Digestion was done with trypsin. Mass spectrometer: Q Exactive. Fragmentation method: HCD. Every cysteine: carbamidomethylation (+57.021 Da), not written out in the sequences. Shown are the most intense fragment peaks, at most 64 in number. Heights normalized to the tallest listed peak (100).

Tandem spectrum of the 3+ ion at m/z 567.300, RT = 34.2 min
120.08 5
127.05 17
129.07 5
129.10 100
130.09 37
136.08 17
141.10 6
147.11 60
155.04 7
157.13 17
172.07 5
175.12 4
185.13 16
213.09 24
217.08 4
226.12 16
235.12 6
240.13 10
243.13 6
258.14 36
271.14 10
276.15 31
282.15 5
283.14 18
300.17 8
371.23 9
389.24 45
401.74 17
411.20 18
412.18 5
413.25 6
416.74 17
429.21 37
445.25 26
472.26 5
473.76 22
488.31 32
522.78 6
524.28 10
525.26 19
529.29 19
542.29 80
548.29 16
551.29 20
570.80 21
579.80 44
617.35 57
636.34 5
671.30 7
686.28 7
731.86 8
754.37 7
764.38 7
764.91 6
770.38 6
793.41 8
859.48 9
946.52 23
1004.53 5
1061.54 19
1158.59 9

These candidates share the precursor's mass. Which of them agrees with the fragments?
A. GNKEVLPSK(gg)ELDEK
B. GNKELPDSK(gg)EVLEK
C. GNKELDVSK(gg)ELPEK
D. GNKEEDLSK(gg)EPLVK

Candidate B.

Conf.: very high, 99%
Peak labels:
mz,ion
129.10,y1-H2O
130.09,y1-NH3
147.11,y1
155.04,b2-NH3
172.07,b2
213.09,int PD
243.13,int EL
258.14,y2-H2O
276.15,y2
282.15,b3-H2O
283.14,b3-NH3
300.17,b3
371.23,y3-H2O
389.24,y3
411.20,b4-H2O
412.18,b4-NH3
429.21,b4
473.76,y7 2+
488.31,y4
524.28,b5-H2O
525.26,b5-NH3
542.29,b5
548.29,y13 3+
570.80,y9-H2O 2+
579.80,y9 2+
617.35,y5
636.34,y10 2+
671.30,int PDSK(gg)E
754.37,b7
764.91,y12 2+
859.48,y6
946.52,y7
1061.54,y8
1158.59,y9